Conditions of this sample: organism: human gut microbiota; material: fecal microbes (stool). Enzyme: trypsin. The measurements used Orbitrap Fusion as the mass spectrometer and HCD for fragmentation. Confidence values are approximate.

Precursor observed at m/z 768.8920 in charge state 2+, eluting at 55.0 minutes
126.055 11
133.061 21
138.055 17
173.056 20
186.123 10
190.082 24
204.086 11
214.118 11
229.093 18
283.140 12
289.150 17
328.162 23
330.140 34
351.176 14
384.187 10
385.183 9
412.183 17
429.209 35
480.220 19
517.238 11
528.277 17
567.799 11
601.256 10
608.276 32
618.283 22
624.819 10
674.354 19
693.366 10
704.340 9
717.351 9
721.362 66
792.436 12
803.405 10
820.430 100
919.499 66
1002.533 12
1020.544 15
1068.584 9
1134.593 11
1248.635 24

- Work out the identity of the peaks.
  133.061: y1 | 173.056: y2-NH3 | 186.123: a2 | 190.082: y2 | 214.118: b2 | 229.093: int GGN | 289.150: y3 | 328.162: int GGNV | 330.140: int TGGN | 351.176: b3 | 385.183: y4-H2O | 480.220: b4 | 517.238: y6 | 567.799: b11++ | 601.256: y7-NH3 | 608.276: b5 | 618.283: y7 | 624.819: b12++ | 674.354: b13++ | 693.366: a6 | 704.340: b6-NH3 | 717.351: y8 | 721.362: b6 | 792.436: a7 | 803.405: b7-NH3 | 820.430: b7 | 919.499: b8 | 1002.533: b9-H2O | 1020.544: b9 | 1134.593: b11 | 1248.635: b12

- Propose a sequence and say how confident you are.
  VNHEQLVVTGGNVGN [very high]

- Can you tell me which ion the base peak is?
  m/z 820.430 is assigned as b7, that is, the first 7 residues (VNHEQLV), charge 1+.

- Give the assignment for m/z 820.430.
  The m/z 820.430 peak is b7, meaning the first 7 residues (VNHEQLV), charge 1+.

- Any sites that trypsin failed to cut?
  Zero.

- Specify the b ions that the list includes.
  b2, b3, b4, b5, b6, b7, b8, b9, b11, b12 and b13.